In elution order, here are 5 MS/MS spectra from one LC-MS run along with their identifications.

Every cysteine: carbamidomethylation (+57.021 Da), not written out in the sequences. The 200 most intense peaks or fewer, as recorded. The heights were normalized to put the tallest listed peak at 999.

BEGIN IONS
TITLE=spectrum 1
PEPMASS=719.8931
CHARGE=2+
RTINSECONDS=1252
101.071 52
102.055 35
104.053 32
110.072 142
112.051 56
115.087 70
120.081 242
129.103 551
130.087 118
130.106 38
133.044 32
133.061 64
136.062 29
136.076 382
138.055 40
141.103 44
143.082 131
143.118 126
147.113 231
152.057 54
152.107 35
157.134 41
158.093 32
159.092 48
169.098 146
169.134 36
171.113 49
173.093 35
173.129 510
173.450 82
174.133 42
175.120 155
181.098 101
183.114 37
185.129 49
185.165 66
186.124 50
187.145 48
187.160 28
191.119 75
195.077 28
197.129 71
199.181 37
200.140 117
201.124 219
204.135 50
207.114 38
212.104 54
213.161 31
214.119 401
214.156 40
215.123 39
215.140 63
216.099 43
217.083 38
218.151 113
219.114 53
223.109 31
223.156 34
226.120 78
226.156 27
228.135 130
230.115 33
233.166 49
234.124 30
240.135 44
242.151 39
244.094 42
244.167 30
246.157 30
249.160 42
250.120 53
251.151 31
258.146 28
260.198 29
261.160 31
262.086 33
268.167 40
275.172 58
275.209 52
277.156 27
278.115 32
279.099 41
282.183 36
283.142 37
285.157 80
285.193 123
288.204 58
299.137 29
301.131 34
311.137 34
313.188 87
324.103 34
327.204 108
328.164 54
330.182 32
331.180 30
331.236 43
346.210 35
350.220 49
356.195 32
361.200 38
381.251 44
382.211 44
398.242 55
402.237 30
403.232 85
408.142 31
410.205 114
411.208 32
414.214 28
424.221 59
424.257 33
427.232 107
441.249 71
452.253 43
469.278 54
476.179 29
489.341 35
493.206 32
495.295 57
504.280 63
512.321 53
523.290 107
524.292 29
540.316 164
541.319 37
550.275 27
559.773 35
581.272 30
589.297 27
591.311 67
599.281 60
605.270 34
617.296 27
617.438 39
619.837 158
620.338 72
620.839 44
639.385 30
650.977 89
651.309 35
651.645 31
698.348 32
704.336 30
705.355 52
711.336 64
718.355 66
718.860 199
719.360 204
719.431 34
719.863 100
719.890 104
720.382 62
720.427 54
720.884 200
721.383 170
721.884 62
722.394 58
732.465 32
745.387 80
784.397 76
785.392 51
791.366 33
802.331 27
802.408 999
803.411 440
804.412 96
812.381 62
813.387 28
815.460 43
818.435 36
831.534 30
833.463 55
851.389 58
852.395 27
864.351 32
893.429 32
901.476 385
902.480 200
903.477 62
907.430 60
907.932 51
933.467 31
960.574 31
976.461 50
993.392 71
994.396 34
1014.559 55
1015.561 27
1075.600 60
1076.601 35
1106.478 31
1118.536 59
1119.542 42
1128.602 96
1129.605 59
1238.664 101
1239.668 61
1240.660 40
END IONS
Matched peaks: 147.113 y1 +K, 275.209 y2 +K, 489.341 y4 +TI, 617.438 y5 +K, 732.465 y6 +D, 831.534 y7 +V, 960.574 y8 +E, 1075.600 y9 +D, 1238.664 y10 +Y, 619.837 y10^2+, 201.124 b2 +TV, 129.103 y1-H2O, 130.087 y1-NH3, 183.114 b2-H2O, 173.129 a2, 719.890 precursor^2+, 102.055 E immonium, 136.076 Y immonium, 130.106 y1-H2O isotope, 174.133 a2 isotope, 620.338 y10^2+ isotope, 620.839 y10^2+ 2nd isotope, 1076.601 y9 isotope, 1239.668 y10 isotope
Candidate sequences:
- TVYDEVDKTIKK [high]

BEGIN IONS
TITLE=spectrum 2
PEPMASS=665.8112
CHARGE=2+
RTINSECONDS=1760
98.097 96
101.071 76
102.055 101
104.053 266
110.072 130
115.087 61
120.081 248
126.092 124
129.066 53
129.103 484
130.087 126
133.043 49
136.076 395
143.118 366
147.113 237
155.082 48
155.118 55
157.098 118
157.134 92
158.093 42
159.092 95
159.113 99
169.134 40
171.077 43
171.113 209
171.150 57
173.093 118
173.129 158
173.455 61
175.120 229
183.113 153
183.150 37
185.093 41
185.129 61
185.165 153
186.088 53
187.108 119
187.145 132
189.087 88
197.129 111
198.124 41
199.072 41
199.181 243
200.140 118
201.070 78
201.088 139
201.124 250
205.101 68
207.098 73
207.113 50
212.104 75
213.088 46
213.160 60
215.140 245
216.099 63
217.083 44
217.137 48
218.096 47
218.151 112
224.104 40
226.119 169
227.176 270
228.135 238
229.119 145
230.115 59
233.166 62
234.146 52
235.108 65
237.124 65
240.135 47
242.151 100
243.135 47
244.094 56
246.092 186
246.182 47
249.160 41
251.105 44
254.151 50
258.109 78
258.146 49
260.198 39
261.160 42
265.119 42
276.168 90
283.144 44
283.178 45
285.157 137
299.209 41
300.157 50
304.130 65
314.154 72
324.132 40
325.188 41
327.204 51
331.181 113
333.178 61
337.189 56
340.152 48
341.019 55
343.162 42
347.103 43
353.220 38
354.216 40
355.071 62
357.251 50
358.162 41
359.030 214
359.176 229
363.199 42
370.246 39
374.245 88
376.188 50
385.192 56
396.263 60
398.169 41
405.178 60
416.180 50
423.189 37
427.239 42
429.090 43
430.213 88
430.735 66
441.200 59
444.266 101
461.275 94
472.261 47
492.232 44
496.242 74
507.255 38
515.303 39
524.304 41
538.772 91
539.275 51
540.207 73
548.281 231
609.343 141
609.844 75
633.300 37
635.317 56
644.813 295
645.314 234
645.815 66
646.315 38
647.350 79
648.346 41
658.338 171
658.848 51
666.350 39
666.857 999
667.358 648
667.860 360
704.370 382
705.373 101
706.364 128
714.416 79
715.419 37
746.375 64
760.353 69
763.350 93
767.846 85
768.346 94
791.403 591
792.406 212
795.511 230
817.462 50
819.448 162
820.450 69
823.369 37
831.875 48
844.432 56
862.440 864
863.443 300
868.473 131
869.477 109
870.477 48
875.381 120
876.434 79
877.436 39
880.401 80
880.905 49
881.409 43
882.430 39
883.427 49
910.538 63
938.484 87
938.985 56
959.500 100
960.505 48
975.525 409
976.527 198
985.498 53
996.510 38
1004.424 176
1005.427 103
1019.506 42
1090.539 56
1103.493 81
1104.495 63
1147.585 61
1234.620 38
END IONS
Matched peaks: 147.113 y1 +K, 218.151 y2 +A, 333.178 y3 +D, 496.242 y4 +Y, 760.353 y6 +TY, 875.381 y7 +D, 1004.424 y8 +E, 1103.493 y9 +V, 228.135 b3 +GGI, 327.204 b4 +V, 129.103 y1-H2O, 130.087 y1-NH3, 201.124 y2-NH3, 200.140 a3, 299.209 a4, 102.055 E immonium, 136.076 Y immonium, 1005.427 y8 isotope, 1104.495 y9 isotope
Candidate sequences:
- GGIVEDTYYDAK [high]

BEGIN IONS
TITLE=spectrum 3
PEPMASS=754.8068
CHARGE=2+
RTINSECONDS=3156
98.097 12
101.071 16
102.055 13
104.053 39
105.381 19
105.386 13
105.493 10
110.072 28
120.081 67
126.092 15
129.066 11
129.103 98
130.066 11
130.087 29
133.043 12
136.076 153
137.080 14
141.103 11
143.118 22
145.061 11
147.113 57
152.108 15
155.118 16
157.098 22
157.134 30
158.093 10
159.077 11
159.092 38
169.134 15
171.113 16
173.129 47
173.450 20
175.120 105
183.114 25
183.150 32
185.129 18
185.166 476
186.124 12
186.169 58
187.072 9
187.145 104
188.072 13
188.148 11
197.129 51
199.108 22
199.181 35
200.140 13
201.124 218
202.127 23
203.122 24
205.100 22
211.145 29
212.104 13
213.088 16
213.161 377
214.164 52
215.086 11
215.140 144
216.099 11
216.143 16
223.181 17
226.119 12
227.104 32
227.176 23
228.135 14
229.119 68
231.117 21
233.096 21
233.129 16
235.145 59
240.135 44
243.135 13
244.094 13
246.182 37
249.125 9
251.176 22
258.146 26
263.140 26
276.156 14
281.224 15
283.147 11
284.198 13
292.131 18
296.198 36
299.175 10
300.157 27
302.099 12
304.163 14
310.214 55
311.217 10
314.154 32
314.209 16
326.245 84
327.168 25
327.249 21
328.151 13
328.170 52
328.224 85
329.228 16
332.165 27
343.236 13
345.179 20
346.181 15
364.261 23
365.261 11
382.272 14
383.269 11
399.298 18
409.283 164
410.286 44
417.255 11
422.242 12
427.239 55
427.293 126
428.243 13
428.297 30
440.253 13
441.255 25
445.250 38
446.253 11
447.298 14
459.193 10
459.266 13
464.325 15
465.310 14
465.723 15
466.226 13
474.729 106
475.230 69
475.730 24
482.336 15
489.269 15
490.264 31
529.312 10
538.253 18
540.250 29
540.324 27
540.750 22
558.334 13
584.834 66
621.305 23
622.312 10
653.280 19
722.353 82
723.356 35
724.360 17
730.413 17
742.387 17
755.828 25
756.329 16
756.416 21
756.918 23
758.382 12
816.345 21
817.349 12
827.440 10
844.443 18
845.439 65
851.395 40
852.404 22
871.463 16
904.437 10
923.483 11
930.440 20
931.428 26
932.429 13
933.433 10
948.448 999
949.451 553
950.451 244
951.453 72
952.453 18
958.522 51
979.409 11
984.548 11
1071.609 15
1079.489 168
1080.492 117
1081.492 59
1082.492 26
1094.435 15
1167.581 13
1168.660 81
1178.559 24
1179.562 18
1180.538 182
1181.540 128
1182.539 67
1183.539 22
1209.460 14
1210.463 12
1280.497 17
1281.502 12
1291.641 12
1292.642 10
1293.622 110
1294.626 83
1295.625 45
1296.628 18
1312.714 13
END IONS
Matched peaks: 147.113 y1 +K, 276.156 y2 +E, 538.253 y4 +FD, 653.280 y5 +D, 816.345 y6 +Y, 979.409 y7 +Y, 1094.435 y8 +D, 1209.460 y9 +D, 1280.497 y10 +A, 229.119 b2 +DL, 300.157 b3 +A, 129.103 y1-H2O, 130.087 y1-NH3, 258.146 y2-H2O, 201.124 a2, 102.055 E immonium, 120.081 F immonium, 136.076 Y immonium, 137.080 Y immonium isotope, 202.127 a2 isotope, 817.349 y6 isotope, 1210.463 y9 isotope, 1281.502 y10 isotope
Candidate sequences:
- DLADDYYDFDEK [high]
Likely co-fragmented peptide: VIITMPETMSVER (2+), giving 175.120 y1, 213.161 b2, 304.163 y2, 326.245 b3, 427.293 b4, 490.264 y4, 558.334 b5, 621.305 y5, 722.353 y6, 851.395 y7, 948.448 y8, 1079.489 y9, 1180.538 y10, 1293.622 y11

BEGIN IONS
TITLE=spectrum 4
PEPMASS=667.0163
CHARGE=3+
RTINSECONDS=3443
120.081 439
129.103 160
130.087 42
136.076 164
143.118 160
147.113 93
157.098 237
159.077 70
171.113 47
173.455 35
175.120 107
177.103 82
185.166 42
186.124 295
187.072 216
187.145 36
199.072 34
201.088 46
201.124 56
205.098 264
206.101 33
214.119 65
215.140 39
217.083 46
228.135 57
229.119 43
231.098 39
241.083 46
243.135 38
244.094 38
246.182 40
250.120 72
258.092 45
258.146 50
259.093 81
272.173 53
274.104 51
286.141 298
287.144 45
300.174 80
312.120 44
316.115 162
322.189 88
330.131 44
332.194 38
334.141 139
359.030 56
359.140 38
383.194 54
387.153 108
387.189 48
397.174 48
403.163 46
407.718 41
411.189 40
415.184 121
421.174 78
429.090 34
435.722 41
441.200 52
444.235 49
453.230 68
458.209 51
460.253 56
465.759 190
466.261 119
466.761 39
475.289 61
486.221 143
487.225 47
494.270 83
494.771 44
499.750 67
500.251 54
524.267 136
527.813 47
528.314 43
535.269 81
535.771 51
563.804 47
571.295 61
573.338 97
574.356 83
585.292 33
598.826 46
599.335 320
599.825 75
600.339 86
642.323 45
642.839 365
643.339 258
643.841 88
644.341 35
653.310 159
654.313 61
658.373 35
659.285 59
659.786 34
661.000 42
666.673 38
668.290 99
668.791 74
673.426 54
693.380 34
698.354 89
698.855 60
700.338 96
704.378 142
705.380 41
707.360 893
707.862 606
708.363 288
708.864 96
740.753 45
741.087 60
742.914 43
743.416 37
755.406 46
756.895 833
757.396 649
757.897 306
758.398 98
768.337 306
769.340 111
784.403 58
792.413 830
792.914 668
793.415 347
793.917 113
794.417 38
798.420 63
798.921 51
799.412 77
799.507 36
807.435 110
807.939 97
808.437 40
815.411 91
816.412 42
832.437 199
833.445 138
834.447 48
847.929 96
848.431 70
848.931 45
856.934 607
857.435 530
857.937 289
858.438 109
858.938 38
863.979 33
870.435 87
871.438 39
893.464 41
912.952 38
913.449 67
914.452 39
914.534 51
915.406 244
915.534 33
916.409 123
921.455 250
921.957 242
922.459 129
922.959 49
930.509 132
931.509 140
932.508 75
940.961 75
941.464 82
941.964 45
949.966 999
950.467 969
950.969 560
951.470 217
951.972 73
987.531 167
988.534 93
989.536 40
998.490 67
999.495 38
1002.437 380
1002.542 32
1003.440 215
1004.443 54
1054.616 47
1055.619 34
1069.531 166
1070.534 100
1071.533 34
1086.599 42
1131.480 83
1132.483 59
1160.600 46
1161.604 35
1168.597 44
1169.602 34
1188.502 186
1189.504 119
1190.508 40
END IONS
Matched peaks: 147.113 y1 +K, 246.182 y2 +V, 475.289 y4 +TQ, 574.356 y5 +V, 673.426 y6 +V, 930.509 y8 +PC, 465.759 y8^2+, 987.531 y9 +G, 494.270 y9^2+, 1086.599 y10 +V, 893.464 y16^2+, 214.119 b2 +NV, 784.403 b7, 913.449 b8 +E, 1069.531 b10 +VG, 129.103 y1-H2O, 130.087 y1-NH3, 653.310 b6-H2O, 186.124 a2, 466.261 y8^2+ isotope, 466.761 y8^2+ 2nd isotope, 494.771 y9^2+ isotope, 654.313 b6-H2O isotope, 914.452 b8 isotope, 931.509 y8 isotope, 932.508 y8 2nd isotope, 988.534 y9 isotope, 989.536 y9 2nd isotope, 1070.534 b10 isotope, 1071.533 b10 2nd isotope
Candidate sequences:
- NVPCTVIEVGPCVVTQVK [high]
Likely co-fragmented peptide: VGEEAVESAIEAVDGNRPR (3+), giving 157.098 b2, 175.120 y1, 272.173 y2, 286.141 b3, 415.184 b4, 486.221 b5, 585.292 b6, 599.335 y5

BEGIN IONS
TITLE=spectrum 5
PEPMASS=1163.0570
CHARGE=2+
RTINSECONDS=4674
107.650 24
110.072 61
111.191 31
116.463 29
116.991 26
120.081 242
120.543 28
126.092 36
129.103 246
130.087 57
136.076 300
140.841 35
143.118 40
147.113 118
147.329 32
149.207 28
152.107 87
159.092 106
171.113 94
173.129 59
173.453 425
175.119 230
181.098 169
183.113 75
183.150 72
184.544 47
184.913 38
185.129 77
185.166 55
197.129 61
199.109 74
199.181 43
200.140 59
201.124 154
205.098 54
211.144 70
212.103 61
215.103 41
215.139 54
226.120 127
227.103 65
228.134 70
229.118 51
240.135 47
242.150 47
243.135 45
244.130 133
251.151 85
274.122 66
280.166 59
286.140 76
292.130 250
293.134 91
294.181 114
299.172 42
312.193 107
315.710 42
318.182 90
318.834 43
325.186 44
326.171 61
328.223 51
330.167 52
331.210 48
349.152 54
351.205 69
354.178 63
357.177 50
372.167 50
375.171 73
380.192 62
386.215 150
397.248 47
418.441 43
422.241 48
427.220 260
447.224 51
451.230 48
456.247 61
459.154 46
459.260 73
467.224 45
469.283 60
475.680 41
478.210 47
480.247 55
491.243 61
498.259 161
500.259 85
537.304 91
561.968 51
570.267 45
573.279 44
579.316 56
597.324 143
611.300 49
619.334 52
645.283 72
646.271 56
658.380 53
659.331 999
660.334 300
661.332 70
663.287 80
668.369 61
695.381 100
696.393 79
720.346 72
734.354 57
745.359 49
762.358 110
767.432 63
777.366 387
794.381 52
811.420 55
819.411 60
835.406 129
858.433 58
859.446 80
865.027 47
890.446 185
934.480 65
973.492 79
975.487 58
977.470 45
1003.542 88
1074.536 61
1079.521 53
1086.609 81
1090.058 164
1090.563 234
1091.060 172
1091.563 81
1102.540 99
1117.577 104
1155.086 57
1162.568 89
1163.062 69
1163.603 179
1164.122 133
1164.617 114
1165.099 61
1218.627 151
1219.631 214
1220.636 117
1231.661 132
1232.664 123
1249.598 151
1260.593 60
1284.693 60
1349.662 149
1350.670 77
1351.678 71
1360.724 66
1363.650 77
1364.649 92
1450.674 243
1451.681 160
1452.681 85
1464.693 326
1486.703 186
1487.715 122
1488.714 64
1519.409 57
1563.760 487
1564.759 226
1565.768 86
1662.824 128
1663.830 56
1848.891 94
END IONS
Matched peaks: 175.119 y1 +R, 331.210 y3 +GV, 491.243 y4 +C, 659.331 y6 +PA, 859.446 y8 +SI, 973.492 y9 +N, 1102.540 y10 +E, 1249.598 y11 +F, 1363.650 y12 +N, 1450.674 y13 +S, 1563.760 y14 +L, 1662.824 y15 +V, 1848.891 y16 +W, 292.130 b3 +SGF, 349.152 b4 +G, 663.287 b6 +QW, 762.358 b7 +V, 274.122 b3-H2O, 645.283 b6-H2O, 646.271 b6-NH3, 1163.062 precursor^2+, 372.167 internal GQW, 120.081 F immonium, 159.092 W immonium, 293.134 b3 isotope, 660.334 y6 isotope, 661.332 y6 2nd isotope, 1364.649 y12 isotope, 1451.681 y13 isotope, 1452.681 y13 2nd isotope, 1564.759 y14 isotope, 1565.768 y14 2nd isotope, 1663.830 y15 isotope
Candidate sequences:
- SGFGQWVLSNFENSIPACGVR [very high]

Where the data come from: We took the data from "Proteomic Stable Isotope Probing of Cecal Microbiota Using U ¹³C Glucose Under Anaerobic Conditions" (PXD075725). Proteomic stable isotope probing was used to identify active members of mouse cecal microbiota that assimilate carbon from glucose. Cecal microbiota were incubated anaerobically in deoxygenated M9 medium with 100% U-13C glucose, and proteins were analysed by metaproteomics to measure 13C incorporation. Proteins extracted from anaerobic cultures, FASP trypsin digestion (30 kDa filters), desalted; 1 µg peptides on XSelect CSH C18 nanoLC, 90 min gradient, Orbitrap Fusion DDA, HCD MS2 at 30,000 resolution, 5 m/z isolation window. Sample details: organism: mouse cecal microbiota; treatment: 100% U-13C glucose labelling; medium: deoxygenated M9 medium with 0.3 g/L sodium thioglycolate; setting: anaerobic incubation. Digestion enzyme: trypsin. MS2 spectra: HCD, acquired on Orbitrap Fusion Lumos.